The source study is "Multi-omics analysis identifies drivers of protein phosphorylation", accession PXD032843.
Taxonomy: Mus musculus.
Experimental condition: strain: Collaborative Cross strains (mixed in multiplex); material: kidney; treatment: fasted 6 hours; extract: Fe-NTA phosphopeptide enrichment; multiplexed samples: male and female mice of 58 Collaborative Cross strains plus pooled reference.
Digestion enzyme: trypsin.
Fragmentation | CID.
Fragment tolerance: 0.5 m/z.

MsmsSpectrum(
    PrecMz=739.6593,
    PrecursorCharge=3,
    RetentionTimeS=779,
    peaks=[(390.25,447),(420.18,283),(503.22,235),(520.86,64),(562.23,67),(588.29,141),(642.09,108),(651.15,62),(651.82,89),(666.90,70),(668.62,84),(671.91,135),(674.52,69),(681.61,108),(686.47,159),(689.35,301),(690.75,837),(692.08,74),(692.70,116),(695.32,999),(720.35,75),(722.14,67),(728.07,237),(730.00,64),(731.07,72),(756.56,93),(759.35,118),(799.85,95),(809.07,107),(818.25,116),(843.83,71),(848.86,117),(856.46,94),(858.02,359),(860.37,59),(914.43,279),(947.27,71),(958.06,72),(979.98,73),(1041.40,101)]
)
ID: (+304.21)-DPAGNTS(+79.97)ENEEGEISQR (90%); or (+304.21)-DPAGNT(+79.97)SENEEGEISQR (10%)
Same sequence; the site is what is uncertain.
Modifications: a TMTpro tag on the N-terminus and phosphorylation on S7 | Calculated mass: 2215.9555 Da | Backbone bonds with an ion: 10 of 16 | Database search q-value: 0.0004 | Source protein: Zinc finger protein 768 (Znf768, Q8R0T2) | Residues: 30-46 | Species: Mus musculus | Neutral mass: 2215.956 Da | Order not shown by the fragments: P2-A3, G4-N5, S7-N9, G12-E13, Q16-R17
Interpreted peaks (best match): 390.25 y3, 503.22 y4, 689.35 y6, 818.25 y7, 947.27 y8, 730.00 y12(2+), 420.18 b1, 588.29 b3, 759.35 b5, 860.37 b6, 858.02 b13(2+), 914.43 b14(2+), 958.06 b15(2+), 651.15 b10-98(2+), 809.07 b13-98(2+), 848.86 b13-18(2+)